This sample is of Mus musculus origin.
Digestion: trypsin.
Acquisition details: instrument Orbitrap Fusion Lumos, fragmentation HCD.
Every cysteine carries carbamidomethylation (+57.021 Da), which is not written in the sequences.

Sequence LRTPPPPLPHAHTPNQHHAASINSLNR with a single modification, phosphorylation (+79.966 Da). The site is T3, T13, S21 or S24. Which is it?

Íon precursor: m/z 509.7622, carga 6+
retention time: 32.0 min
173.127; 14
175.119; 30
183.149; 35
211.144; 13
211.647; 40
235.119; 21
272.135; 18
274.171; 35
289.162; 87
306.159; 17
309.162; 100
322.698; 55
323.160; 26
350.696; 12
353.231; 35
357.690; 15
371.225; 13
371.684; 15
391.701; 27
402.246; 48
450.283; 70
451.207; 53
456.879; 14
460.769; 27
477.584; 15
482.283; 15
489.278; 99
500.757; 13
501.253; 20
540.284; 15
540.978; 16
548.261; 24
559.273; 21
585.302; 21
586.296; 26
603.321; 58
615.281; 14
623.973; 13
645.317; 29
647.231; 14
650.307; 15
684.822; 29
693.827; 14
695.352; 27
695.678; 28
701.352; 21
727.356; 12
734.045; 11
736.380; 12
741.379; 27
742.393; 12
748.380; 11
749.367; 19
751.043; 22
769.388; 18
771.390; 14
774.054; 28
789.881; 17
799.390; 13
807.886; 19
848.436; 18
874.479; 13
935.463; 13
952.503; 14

Take b5(2+) at 323.160, b3 at 451.207 and b5 at 645.317: this evidence fits T3 and not T13. There is a fit between b5(2+) at 323.160, b3 at 451.207 and b5 at 645.317 and T3, and none between b5(2+) at 323.160, b3 at 451.207 and b5 at 645.317 and S21. Modification at T3 explains b3 at 451.207, y4 at 489.278 and y5 at 603.321; modification at S24 does not. So it is T3: LRT[+79.9663]PPPPLPHAHTPNQHHAASINSLNR.

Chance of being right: 99%
Assignments: y1 at 175.119, internal PL-28 at 183.149, internal PL at 211.144, internal PH at 235.119, y2-17 at 272.135, b5-98(2+) at 274.171, y2 at 289.162, internal PHA at 306.159, b6-98(2+) at 322.698, b5(2+) at 323.160, b3-98 at 353.231, b7-98(2+) at 371.225, b6(2+) at 371.684, y3 at 402.246, b4-98 at 450.283, b3 at 451.207, y4 at 489.278, b4 at 548.261, y5-17 at 586.296, y5 at 603.321, b5 at 645.317, y19(3+) at 701.352, b19(3+) at 727.356, b13(2+) at 748.380, b20(3+) at 751.043, y21(3+) at 771.390, y8 at 874.479, b8 at 952.503